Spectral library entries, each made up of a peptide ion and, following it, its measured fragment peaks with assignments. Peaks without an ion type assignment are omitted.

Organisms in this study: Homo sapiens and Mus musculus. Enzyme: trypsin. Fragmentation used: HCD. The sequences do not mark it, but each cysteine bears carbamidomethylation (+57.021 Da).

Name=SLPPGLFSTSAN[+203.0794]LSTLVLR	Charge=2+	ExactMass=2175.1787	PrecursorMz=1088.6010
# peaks
120.081(1) "immonium F"
173.129(4) "a2"
175.119(3) "y1"
201.123(3) "b2"
252.135(2) "internal PPG"
268.166(2) "internal PGL"
288.204(2) "y2"
298.176(1) "b3"
365.219(5) "internal LPPG"
387.272(1) "y3"
500.354(1) "y4"
512.288(3) "internal PPGLF"
547.324(1) "b6-H2O"
565.339(1) "b6"
599.323(1) "internal PPGLFS"
688.438(3) "y6"
801.523(1) "y7"
940.017(3) "y16 2+"
979.536(5) "y17-H2O 2+"
988.541(100) "y17 2+"
1118.651(2) "y8"
1189.684(2) "y9"
1276.708(2) "y10"
1377.761(2) "y11"
1464.791(4) "y12"
1611.861(4) "y13"
1879.040(4) "y16"
Match probability: 0.90